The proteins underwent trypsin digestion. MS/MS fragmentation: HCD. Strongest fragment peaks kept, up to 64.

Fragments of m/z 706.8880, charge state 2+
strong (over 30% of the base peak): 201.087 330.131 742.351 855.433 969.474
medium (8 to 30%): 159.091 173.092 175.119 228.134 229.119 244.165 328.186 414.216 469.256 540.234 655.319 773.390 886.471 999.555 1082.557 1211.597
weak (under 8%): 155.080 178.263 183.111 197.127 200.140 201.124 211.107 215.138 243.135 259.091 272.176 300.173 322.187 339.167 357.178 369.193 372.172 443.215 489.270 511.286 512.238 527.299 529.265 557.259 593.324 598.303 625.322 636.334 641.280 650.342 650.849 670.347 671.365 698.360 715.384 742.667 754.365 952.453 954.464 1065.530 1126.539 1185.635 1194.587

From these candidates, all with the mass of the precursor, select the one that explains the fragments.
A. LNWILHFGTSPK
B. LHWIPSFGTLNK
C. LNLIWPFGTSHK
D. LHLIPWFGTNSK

Option A. b and y ions that find a matching peak: 13 for A, 1 for B, 6 for C and 1 for D.

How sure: 0.99
Fragment ions: 159.091 -> imm(W); 200.140 -> a2; 211.107 -> b2-NH3; 228.134 -> b2; 244.165 -> y2; 414.216 -> b3; 489.270 -> y5; 527.299 -> b4; 593.324 -> y10 2+; 625.322 -> b11-NH3 2+; 636.334 -> y6; 650.342 -> y11 2+; 650.849 -> y11 2+ isotope; 773.390 -> y7; 886.471 -> y8; 999.555 -> y9; 1082.557 -> b9; 1185.635 -> y10